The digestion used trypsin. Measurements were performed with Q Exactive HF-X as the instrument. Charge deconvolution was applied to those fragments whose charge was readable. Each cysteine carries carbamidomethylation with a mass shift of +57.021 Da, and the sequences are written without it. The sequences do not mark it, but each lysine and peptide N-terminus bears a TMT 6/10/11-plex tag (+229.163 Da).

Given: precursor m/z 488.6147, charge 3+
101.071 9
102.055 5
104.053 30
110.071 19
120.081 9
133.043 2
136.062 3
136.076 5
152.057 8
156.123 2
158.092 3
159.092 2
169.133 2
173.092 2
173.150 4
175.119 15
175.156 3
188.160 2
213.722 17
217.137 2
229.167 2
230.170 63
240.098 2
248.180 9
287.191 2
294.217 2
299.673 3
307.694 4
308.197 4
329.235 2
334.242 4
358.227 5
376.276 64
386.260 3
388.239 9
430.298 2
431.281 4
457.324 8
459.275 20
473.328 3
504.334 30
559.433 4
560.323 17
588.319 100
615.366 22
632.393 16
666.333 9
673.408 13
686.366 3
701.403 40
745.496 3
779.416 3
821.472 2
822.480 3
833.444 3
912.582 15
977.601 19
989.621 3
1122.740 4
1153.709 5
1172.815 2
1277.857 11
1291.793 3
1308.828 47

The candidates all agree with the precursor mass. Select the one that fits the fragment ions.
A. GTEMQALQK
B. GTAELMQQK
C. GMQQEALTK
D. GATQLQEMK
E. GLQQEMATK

B, that is, GTAELMQQK. Matched fragment ions of the b and y series: 4 for A, 8 for B, 2 for C, 4 for D and 2 for E.

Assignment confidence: very high
Ions assigned: immonium Q 101.071, immonium E 102.055, immonium M 104.053, internal TA 173.092, intact tag 230.170, b1 287.191, y1 376.276, b2 388.239, a3 431.281, b3 459.275, y2 504.334, a4 560.323, b4 588.319, y3-NH3 615.366, y3 632.393, a5 673.408, b5 701.403